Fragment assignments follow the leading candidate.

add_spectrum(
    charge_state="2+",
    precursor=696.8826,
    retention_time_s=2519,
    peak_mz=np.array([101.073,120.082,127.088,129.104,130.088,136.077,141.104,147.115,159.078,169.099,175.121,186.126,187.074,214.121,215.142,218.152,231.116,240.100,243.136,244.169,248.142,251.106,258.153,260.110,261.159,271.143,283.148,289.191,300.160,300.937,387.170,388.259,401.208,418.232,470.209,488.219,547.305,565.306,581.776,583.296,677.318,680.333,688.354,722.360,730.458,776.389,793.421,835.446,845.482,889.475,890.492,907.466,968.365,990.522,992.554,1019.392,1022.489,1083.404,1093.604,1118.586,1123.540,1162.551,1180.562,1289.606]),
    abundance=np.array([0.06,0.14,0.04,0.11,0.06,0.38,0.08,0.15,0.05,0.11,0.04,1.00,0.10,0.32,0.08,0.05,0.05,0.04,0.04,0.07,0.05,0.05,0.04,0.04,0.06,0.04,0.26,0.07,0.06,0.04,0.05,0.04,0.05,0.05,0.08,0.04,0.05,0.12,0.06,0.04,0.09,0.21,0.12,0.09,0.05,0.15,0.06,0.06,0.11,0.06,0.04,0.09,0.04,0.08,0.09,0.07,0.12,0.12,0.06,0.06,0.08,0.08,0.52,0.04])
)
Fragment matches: y1 +K 147.115 | y3 +IQ 388.259 | y6 +DKV 730.458 | y7 +N(+0.98) 845.482 | y8 +F 992.554 | y9 +T 1093.604 | y9(2+) 547.305 | b2 +GE 187.074 | b3 +L 300.160 | b4 +T 401.208 | b10 1118.586 | y1-H2O 129.104 | y1-NH3 130.088 | a2 159.078 | imm(Q) 101.073 | imm(F) 120.082
Peptide matches:
1. GELTFN(+0.98)DKVIQK | 99%
PTMs: deamidation on N6 | Elemental formula: C62H101N15O21 | Error: +15.1 ppm | Share of listed intensity explained: 18% | Backbone bonds with an ion: 8 of 11 | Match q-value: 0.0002 | Order not shown by the fragments: G1-E2, D7-V9

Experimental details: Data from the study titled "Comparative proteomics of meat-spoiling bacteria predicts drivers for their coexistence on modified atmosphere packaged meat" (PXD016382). Conditions of this sample: material: bacterial cells; medium: meat simulation medium; time: exponential growth phase. Proteins were cut into peptides with trypsin. Instrument: Q Exactive HF-X, HCD.